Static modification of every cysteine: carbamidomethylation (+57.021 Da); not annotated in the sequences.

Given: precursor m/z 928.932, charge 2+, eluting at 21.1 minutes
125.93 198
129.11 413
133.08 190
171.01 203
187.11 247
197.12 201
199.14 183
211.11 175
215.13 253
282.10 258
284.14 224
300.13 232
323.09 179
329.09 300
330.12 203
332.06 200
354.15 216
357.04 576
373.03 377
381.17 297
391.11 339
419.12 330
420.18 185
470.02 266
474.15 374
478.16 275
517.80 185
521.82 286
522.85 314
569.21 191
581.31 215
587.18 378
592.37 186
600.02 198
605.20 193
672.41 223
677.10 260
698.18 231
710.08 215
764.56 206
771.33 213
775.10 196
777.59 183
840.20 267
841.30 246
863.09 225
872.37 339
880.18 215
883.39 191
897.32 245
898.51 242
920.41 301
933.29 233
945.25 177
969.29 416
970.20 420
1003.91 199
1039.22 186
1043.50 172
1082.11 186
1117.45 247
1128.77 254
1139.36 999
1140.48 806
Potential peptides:
1. ITCETLGIEYEESNAK (confidence 99%)
Elemental formula: C78H125N19O31S | Monoisotopic mass: 1855.8510 Da | Explained intensity: 32% | Cleavages seen: 10 of 15 | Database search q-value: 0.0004 | Neutral mass: 1855.849 Da | Order not fixed by the main ion series: C3-T5, N14-K16
Peak annotations:
y3	332.06
y4	419.12
y6	677.10
y7	840.20
y8	969.29
y10	1139.36
y15++	872.37
b2	215.13
b5	605.20
b7	775.10
b3-H2O	357.04
b5-H2O	587.18
a2	187.11
y10 M+1	1140.48

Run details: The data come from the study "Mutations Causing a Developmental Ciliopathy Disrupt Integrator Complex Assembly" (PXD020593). Species listed for the study: Drosophila melanogaster and Homo sapiens. The study identifies INTS13 germline variants in families with an oral-facial-digital ciliopathy and tests how they affect Integrator complex assembly. These runs are affinity pull-downs from nuclear extracts of S2 cells expressing tagged wild-type INTS13, the two patient-derived INTS13 variants, or INTS15, compared with control pull-downs, to identify co-purifying Integrator subunits. The peptides result from digestion with trypsin. For these measurements the instrument was Orbitrap Fusion. Fragments were measured at unit resolution, so match them within 0.5 m/z.